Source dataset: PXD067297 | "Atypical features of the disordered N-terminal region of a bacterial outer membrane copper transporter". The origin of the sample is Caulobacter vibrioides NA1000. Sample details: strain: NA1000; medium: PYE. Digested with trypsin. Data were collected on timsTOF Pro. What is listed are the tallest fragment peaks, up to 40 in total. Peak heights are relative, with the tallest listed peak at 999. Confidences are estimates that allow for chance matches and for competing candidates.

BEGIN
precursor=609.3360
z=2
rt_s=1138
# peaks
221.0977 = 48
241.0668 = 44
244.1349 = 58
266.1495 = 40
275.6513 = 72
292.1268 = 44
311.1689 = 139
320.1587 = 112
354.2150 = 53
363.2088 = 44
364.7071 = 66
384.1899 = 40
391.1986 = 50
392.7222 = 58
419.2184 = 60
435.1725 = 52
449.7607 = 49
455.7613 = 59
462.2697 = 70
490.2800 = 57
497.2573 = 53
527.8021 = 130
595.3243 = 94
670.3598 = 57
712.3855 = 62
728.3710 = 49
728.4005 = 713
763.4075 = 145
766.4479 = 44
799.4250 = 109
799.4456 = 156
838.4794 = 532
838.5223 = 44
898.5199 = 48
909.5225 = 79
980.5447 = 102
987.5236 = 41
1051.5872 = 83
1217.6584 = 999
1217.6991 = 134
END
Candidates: {"YGVVAPGKVDGR": 0.90}
Modified residues: none; Molecular formula: C54H88N16O16; Monoisotopic mass: 1216.6564 Da; Error: +0.8 ppm; Intensity explained: 30%; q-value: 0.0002; From protein: UTP--glucose-1-phosphate uridylyltransferase (CCNA_03752, A0A0H3CCD6)
What each peak is:
m/z 728.4005: y7
m/z 364.7071: y7++
m/z 799.4456: y8
m/z 898.5199: y9
m/z 449.7607: y9++
m/z 527.8021: y11++
m/z 320.1587: b3
m/z 980.5447: y10-NH3
m/z 490.2800: y10-H2O++
m/z 354.2150: internal APGK